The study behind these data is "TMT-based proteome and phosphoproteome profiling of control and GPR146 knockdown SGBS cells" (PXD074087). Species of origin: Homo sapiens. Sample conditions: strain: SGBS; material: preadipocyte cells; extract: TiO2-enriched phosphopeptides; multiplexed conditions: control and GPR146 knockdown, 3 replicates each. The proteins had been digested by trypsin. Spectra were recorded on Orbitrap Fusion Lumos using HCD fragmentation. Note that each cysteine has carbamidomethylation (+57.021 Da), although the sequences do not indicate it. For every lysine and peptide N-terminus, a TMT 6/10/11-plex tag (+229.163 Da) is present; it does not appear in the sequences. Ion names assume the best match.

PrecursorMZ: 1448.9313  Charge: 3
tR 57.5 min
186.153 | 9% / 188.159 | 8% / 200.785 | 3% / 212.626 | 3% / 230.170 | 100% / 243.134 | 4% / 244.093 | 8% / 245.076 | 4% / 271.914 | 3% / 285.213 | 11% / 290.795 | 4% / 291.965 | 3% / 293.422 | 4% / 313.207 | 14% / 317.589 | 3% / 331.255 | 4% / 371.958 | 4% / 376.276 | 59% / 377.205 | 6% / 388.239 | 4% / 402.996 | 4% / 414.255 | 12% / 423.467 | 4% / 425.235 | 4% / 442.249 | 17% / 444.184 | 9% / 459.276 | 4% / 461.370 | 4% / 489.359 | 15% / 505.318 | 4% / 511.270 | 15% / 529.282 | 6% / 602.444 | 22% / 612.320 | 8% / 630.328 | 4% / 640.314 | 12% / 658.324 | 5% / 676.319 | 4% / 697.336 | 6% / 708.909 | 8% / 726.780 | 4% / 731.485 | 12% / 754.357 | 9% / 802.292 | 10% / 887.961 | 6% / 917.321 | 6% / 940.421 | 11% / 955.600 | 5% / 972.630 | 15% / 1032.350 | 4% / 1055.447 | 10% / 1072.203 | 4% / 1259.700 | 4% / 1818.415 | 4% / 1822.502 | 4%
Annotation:
* 376.276 = y1 +K
* 489.359 = y2 +I
* 602.444 = y3 +L
* 731.485 = y4 +E
* 972.630 = y6 +QL
* 1259.700 = y9 +GDD
* 377.205 = b1 +M(ox)
* 802.292 = b4 +ES(ph)E
* 955.600 = y6-NH3
* 442.249 = b2-CH4SO
* 244.093 = int EGG
* 444.184 = int DRGD
* 230.170 = whole tag
Likeliest peptide: M(ox)ES(ph)EGGADDS(ph)AEEGDLLDDDDNEDRGDDQLELIK - 0.60